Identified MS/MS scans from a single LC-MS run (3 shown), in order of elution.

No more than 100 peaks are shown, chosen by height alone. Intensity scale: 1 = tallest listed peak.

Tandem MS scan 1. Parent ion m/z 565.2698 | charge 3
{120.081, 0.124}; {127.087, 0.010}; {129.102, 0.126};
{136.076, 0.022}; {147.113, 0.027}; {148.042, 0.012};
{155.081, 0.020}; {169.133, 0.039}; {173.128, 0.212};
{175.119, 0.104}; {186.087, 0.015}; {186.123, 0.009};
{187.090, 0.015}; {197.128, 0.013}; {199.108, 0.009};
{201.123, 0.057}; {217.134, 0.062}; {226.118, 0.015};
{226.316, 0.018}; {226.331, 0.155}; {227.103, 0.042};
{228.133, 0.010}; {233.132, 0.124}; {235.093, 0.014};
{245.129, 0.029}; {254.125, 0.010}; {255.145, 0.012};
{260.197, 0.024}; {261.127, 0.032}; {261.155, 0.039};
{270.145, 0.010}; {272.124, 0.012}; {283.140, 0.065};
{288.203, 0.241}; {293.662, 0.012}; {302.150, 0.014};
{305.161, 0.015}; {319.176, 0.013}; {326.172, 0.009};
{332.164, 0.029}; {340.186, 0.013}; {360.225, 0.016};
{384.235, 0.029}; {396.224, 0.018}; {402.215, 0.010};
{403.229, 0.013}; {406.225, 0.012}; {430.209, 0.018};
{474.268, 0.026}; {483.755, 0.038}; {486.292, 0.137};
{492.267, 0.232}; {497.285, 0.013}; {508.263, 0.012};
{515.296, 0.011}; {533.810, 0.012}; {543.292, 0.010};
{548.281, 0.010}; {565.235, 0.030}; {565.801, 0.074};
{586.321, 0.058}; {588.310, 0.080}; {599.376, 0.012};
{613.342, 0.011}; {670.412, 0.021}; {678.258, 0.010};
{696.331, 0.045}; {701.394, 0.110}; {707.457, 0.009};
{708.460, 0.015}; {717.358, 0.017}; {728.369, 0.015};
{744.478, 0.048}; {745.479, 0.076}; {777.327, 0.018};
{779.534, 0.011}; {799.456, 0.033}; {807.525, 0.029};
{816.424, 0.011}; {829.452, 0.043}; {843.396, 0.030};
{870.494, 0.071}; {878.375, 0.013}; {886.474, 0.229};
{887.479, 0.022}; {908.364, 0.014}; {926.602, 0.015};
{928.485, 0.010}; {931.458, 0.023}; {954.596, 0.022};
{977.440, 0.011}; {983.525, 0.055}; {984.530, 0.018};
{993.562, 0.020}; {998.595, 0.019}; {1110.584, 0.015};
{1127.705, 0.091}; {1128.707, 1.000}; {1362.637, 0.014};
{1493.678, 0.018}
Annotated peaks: 129.10: y1-H2O | 147.11: y1 | 173.13: a2 | 201.12: b2 | 261.16: y2 | 293.66: y5++ | 332.16: b3 | 360.23: y3 | 586.32: y5 | 717.36: y6 | 816.42: y7 | 878.38: b8 | 931.46: y8 | 977.44: b9 | 1362.64: y12 | 1493.68: y13
Proposed peptide: SIMMDGKDVMPEVNK
Conf.: 90%
Close rivals: none
Calculated mass: 1692.7885 Da
Protein match: Glucose-6-phosphate isomerase (Gpi, Q6P6V0)
Likely also present: FPGQLNADLR (2+), giving 175.12: y1 | 245.13: b2 | 288.20: y2 | 302.15: b3 | 403.23: y3 | 430.21: b4 | 474.27: y4 | 543.29: b5 | 588.31: y5 | 701.39: y6 | 728.37: b7 | 829.45: y7 | 843.40: b8 | 886.47: y8 | 983.53: y9

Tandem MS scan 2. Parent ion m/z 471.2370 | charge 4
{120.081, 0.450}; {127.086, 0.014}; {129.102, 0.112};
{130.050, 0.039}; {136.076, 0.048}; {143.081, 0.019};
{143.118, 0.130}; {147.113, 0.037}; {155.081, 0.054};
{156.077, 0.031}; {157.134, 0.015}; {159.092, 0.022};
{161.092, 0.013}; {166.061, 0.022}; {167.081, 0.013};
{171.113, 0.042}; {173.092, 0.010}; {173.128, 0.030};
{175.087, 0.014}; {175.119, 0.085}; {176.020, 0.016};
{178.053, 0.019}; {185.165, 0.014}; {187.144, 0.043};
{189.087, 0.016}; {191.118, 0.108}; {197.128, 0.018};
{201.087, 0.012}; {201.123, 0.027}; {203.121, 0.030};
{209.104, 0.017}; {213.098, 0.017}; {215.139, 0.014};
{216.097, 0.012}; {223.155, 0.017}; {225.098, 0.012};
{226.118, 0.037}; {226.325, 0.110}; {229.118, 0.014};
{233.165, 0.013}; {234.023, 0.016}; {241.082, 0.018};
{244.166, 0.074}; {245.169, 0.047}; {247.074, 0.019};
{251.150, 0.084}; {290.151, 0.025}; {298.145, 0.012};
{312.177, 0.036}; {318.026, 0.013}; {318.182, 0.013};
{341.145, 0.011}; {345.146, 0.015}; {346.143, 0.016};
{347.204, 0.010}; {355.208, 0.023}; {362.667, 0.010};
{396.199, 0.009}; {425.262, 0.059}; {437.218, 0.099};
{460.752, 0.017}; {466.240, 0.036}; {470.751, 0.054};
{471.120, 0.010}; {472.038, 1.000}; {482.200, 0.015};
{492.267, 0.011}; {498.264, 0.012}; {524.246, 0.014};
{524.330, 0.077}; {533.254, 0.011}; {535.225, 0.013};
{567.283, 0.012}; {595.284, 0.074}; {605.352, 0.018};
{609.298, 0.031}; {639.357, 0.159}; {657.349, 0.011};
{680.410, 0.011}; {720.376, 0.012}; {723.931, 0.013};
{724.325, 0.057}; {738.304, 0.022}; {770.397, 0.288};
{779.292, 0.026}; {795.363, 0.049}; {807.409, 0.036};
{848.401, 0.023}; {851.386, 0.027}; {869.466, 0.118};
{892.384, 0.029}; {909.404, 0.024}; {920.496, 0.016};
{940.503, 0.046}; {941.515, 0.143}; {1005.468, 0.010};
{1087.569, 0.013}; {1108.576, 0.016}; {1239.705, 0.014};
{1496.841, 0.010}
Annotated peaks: 120.08: F immonium | 143.12: AV-CO internal | 171.11: AV internal | 173.09: EA-CO internal | 175.12: y1 | 201.09: EA internal | 216.10: SQ internal | 223.16: a2 | 225.10: HS internal | 247.07: MD internal | 251.15: b2 | 290.15: AFA internal | 298.15: b5++ | 312.18: y2 | 318.18: FAV internal | 346.14: VMD internal | 362.67: b6++ | 425.26: y3 | 466.24: b4 | 482.20: HSQE internal | 524.33: y4 | 595.28: b5 | 639.36: y5 | 724.33: b6 | 770.40: y6 | 795.36: b7 | 869.47: y7 | 940.50: y8 | 1087.57: y9
Proposed peptide: IHSQEEAFAVMDVLHR
Conf.: 99%
Close rivals: none
Calculated mass: 1880.9203 Da

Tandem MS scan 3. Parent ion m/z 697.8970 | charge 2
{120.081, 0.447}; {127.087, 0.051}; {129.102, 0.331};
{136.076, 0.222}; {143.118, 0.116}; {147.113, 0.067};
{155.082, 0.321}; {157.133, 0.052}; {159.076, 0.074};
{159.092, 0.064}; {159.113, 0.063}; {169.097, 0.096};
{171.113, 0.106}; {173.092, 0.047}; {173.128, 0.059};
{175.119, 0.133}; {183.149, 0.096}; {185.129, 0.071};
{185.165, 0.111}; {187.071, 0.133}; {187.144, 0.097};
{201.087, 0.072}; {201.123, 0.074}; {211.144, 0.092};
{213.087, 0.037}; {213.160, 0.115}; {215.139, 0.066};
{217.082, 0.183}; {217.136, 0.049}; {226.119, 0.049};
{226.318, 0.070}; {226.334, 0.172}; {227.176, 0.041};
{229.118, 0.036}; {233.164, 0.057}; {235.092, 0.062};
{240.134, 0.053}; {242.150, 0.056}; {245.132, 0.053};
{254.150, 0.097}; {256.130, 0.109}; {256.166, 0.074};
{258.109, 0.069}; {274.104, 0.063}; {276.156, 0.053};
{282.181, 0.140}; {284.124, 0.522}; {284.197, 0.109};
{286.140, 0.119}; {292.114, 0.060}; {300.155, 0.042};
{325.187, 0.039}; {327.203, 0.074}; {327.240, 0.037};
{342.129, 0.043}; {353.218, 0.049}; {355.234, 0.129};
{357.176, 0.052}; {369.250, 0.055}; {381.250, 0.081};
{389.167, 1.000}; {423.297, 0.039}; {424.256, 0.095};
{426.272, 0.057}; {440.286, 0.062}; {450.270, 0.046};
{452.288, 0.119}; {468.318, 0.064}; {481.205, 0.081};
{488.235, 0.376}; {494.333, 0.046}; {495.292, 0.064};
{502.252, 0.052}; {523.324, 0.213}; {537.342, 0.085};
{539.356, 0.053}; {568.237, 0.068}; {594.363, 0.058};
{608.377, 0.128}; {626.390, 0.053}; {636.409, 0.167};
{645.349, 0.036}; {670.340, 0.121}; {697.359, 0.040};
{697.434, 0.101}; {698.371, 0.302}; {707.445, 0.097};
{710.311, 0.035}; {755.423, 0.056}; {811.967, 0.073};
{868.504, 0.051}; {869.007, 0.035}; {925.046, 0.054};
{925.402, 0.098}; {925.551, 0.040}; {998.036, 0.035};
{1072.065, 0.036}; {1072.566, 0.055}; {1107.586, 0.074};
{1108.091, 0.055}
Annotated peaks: 185.17: a2 | 213.16: b2 | 217.08: y2-H2O | 235.09: y2 | 242.15: VAA internal | 256.17: AAL internal | 274.10: y3-H2O | 282.18: PAL internal | 284.12: PGE internal | 284.20: b3 | 292.11: y3 | 327.20: AALA internal | 327.24: a4 | 355.23: b4 | 381.25: VPAL internal | 389.17: y4 | 468.32: b5 | 502.25: y5 | 539.36: b6 | 608.38: b7-H2O | 626.39: b7 | 670.34: y7 | 707.45: b8-H2O
Proposed peptide: LVAALASVPALPGES
Conf.: 99%
Close rivals: none
Calculated mass: 1393.7817 Da

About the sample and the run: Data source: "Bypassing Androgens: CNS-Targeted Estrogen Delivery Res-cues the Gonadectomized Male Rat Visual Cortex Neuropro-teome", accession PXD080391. Sample: Rattus norvegicus. Visual cortex homogenized in 8 M urea, reduced, alkylated, trypsin digested, C18 cleanup; nanoLC on PepMap Neo C18 with Orbitrap Exploris 480, positive mode, DDA (90 min gradient) and DIA (60 min, variable 8 m/z windows). Sample conditions: strain: Brown Norway; material: visual cortex; treatment: orchiectomy. Digestion of the proteins employed trypsin. The spectra were recorded on Orbitrap Exploris 480.